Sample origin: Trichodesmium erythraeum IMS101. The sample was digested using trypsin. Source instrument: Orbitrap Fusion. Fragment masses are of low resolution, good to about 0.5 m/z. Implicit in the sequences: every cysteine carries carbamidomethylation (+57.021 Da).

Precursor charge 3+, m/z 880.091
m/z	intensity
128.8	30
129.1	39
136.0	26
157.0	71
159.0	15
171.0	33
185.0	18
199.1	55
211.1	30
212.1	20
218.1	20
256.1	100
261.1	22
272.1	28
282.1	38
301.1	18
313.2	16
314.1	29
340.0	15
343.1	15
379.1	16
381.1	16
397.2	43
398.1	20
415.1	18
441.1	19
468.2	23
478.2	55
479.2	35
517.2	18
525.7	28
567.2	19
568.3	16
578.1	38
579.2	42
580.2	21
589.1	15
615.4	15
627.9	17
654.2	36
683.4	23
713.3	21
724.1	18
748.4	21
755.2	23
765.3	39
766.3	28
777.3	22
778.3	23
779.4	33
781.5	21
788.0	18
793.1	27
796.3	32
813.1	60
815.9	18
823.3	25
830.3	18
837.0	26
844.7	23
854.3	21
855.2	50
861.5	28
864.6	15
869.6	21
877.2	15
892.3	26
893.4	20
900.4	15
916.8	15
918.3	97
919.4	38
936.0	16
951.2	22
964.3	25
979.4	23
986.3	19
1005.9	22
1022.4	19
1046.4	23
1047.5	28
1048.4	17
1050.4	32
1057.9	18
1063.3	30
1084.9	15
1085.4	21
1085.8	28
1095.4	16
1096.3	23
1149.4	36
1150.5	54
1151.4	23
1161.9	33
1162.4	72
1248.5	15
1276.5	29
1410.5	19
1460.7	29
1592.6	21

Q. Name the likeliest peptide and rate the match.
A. GVVVDPTTYDWEDDKPLETPYAK (99%)

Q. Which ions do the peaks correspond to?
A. 256.1: b3; 918.3: y8; 157.0: b2; 478.2: y4; 579.2: y5; 919.4: y8 iso1; 796.3: y13 2+; 1276.5: y11; 1047.5: b10; 136.0: immonium Y; 1046.4: y9; 580.2: y5 iso1; 1592.6: b14; 854.3: y14 2+; 1085.4: y18 2+; 218.1: y2; 567.2: b6; 1048.4: b10 iso1; 381.1: y3; 159.0: immonium W; 900.4: y8-H2O or b16-H2O 2+

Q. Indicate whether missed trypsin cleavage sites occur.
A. It has none.

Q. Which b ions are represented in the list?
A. b2, b3, b6, b10 and b14.

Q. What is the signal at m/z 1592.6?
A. Ion b14 is the peak at m/z 1592.6: the first 14 residues (GVVVDPTTYDWEDD), charge 1+.

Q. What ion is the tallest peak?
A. The peak at m/z 256.1 is assigned to b3, which represents the first 3 residues (GVV), charge 1+.